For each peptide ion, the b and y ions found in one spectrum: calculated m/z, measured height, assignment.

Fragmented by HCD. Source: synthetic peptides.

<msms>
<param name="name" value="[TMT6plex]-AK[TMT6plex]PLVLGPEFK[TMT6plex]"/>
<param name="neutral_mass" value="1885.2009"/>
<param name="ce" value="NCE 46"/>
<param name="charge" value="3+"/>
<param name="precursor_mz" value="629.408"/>
<mzs>434.805 376.276 523.344 329.736 301.207 484.339 806.461 658.465 652.387 749.440 868.602 378.263 919.545 569.392 540.881 967.670 755.518 375.223 1018.613 1228.750 1080.755 1137.776</mzs>
<intensities>100 78 68 43 41 41 39 36 31 26 22 17 14 11 10 10 5 3 3 3 2 2</intensities>
<assignment>"b4++" "y1" "y2" "b2++" "b1" "b5++" "y5" "b2" "y3" "y4" "b4" "b3++" "y6" "b7++" "b6++" "b5" "b3" "y4++" "y7" "y9" "b6" "b7"</assignment>
</msms>

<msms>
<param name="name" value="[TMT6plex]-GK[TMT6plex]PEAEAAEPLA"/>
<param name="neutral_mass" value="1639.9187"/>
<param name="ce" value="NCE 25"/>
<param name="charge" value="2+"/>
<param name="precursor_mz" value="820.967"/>
<mzs>671.374 300.192 776.443 719.901 1341.741 606.853 571.335 535.816 203.139 644.450 1212.699 429.234 1141.662 1070.625</mzs>
<intensities>100 48 29 20 15 14 8 7 5 4 4 3 2 1</intensities>
<assignment>"b9++" "y3" "b11++" "b10++" "b9" "b8++" "b7++" "b6++" "y2" "b2" "b8" "y4" "b7" "b6"</assignment>
</msms>

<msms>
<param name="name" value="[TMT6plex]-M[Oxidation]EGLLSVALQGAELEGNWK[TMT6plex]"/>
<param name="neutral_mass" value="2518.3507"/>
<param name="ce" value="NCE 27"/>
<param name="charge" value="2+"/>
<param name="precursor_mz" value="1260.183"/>
<mzs>733.419 975.546 1232.647 376.276 789.438</mzs>
<intensities>100 100 100 50 50</intensities>
<assignment>"y4" "y6" "y9" "y1" "b5"</assignment>
</msms>

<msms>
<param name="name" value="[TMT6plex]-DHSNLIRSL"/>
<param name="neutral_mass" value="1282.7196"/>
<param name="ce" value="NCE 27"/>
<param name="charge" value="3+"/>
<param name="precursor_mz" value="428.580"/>
<mzs>488.319 342.169 241.632 482.256 601.403 715.446 285.148 375.235 345.197 398.711 802.478 110.071 569.288 683.331 219.134 301.205 401.743 455.253 132.102 576.820 244.663 470.272 533.304 796.415</mzs>
<intensities>100 82 77 74 65 51 48 41 30 25 19 9 9 9 6 5 4 4 3 3 2 2 2 2</intensities>
<assignment>"y4" "b4++" "b2++" "b2" "y5" "y6" "b3++" "y3" "b1" "b5++" "y7" "H immonium" "b3" "b4" "y2" "y5++" "y7++" "b6++" "y1" "b8++" "y4++" "y8++" "b7++" "b5"</assignment>
</msms>

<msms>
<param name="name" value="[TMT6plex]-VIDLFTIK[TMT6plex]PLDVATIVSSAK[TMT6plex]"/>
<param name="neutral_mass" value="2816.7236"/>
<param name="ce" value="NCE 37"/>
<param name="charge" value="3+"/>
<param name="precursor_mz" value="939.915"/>
<mzs>857.531 694.950 557.350 621.377 329.239 720.445 1429.846 1104.683 376.276 934.577 942.584 670.434 993.108 1005.614 817.502 894.056 907.066 918.550 534.345 442.323 833.529 447.313 1131.198 1245.253 1031.634 800.018 1001.122 1049.650 1332.794 1219.710 1074.656 1099.184 1188.711 1388.892 950.598 743.476 1142.700 1787.104 1221.735 1714.056</mzs>
<intensities>100 89 72 47 44 42 40 31 29 26 26 24 23 23 22 22 22 22 21 19 19 15 15 13 12 11 11 11 11 10 9 9 9 7 6 4 4 3 2 1</intensities>
<assignment>"b11++" "b8++" "b3" "y4" "b1" "y5" "y12" "y9" "y1" "y7" "b13++" "b4" "b14++" "y8" "b5" "y13++" "b12++" "b6" "y3" "b2" "y6" "y2" "y17++" "y19++" "b7" "b10++" "y15++" "b15++" "y11" "y10" "y16++" "b16++" "y18++" "b8" "y14++" "b9++" "b17++" "y13" "b19++" "b11"</assignment>
</msms>

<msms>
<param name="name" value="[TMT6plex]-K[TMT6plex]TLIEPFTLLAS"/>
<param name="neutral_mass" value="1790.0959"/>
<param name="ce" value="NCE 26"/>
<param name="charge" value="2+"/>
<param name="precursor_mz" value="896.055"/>
<mzs>751.473 808.015 694.931 843.534 644.407 1043.687 570.873 748.424 914.644 290.171 177.087 403.255 587.428 801.560 1287.808</mzs>
<intensities>100 73 58 36 13 8 3 3 3 2 1 1 1 1 1</intensities>
<assignment>"b9++" "b10++" "b8++" "b11++" "b7++" "b5" "b6++" "y7" "b4" "y3" "y2" "y4" "b1" "b3" "b7"</assignment>
</msms>

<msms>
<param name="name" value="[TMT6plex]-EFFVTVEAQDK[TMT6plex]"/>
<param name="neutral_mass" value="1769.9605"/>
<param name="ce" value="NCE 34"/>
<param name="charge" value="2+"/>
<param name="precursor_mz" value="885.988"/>
<mzs>376.276 653.350 359.213 752.418 1019.557 506.281 819.441 853.466 690.398 1081.577 918.509 952.534 1395.699 1118.625 491.303 619.361 1412.762 1265.694 1152.614 1280.672</mzs>
<intensities>100 61 57 52 52 42 39 35 32 25 24 23 22 21 18 14 14 13 12 5</intensities>
<assignment>"y1" "b3" "b1" "b4" "y7" "b2" "y5" "b5" "y4" "b7" "y6" "b6" "b10" "y8" "y2" "y3" "y10" "y9" "b8" "b9"</assignment>
</msms>

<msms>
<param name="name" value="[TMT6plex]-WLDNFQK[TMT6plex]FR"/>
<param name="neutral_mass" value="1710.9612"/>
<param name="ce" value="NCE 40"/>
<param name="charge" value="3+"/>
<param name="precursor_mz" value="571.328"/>
<mzs>644.361 534.811 175.119 416.250 758.403 529.334 648.867 769.432 322.187 905.472 1183.642 592.325 695.898 1068.615 1296.726 477.790 1033.530 807.504 679.445 954.572 404.256 340.226</mzs>
<intensities>100 91 63 53 50 30 25 22 14 13 12 11 11 10 10 9 9 7 5 5 4 3</intensities>
<assignment>"b3" "y6++" "y1" "b1" "b4" "b2" "y8++" "b8++" "y2" "b5" "y7" "y7++" "b7++" "y6" "y8" "y5++" "b6" "y4" "y3" "y5" "y4++" "y3++"</assignment>
</msms>